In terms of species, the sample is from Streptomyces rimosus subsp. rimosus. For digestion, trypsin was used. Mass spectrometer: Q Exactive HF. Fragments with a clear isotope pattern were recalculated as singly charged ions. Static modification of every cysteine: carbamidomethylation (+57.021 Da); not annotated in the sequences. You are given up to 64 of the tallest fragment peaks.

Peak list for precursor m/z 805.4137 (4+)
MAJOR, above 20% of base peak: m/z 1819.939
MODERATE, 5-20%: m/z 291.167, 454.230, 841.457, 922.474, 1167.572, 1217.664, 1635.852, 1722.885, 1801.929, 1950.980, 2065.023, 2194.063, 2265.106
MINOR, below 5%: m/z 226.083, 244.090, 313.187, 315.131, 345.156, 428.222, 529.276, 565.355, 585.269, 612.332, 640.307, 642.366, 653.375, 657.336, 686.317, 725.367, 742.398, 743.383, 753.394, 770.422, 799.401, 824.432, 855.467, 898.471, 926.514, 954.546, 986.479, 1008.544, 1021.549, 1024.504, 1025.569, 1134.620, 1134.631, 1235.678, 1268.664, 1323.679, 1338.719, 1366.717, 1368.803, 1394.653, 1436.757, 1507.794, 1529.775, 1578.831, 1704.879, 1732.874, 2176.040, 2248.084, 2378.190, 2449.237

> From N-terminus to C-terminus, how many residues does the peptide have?
Peptide length = 31 residues.

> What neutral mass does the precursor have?
Multiplying (m/z − 1.00728) by 4 gives a neutral mass of 3217.626 Da.

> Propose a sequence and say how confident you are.
VNVTGWLALAENMPSGAALRPGDVLTMYSGK
Probability correct: 0.99

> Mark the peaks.
mz,ion
291.167,y3
313.187,b3
315.131,AEN internal
345.156,TGW internal
454.230,y4
585.269,y5
640.307,b6-NH3
657.336,b6
686.317,y6
753.394,b7-NH3
770.422,b7
799.401,y7
824.432,b8-NH3
841.457,b8
898.471,y8
954.546,b9
1008.544,b10-NH3
1024.504,y20-NH3++
1025.569,b10
1167.572,y11
1268.664,b12
1323.679,y12
1436.757,y13
1507.794,y14
1578.831,y15
1635.852,y16
1704.879,y17-H2O
1722.885,y17
1801.929,y18-H2O
1819.939,y18
1950.980,y19
2065.023,y20
2176.040,y21-H2O
2194.063,y21
2248.084,y22-NH3
2265.106,y22
2378.190,y23
2449.237,y24